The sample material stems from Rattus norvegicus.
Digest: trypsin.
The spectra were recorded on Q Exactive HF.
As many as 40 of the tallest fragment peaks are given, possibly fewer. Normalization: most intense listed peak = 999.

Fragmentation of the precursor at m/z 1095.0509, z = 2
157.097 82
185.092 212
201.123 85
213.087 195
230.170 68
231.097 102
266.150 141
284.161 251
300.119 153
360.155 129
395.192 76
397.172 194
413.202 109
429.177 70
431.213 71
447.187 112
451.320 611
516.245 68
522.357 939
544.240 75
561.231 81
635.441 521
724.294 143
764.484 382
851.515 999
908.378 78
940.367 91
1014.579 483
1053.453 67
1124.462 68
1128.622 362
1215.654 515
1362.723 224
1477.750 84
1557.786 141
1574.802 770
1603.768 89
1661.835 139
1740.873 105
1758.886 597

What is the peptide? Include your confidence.
LSTEPSPDFSNYSEIAK[TMTpro], confident

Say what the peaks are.
* 451.320 = y1
* 522.357 = y2
* 635.441 = y3
* 764.484 = y4
* 851.515 = y5
* 1014.579 = y6
* 1128.622 = y7
* 1215.654 = y8
* 1362.723 = y9
* 1477.750 = y10
* 1574.802 = y11
* 1661.835 = y12
* 1758.886 = y13
* 201.123 = b2
* 431.213 = b4
* 1557.786 = y11-NH3
* 1740.873 = y13-H2O
* 284.161 = b3-H2O
* 413.202 = b4-H2O
* 157.097 = internal PS-CO
* 185.092 = internal PS
* 213.087 = internal PD
* 231.097 = internal TE
* 300.119 = internal SPD
* 360.155 = internal PDF
* 397.172 = internal PSPD
* 447.187 = internal SPDF
* 544.240 = internal PSPDF
* 561.231 = internal PDFSN
* 724.294 = internal PDFSNY

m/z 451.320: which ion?
The signal at m/z 451.320 is annotated y1: the last residue (K), charge 1+.

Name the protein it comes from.
Reticulon-4 (Rtn4, Q9JK11), residues 684 to 700.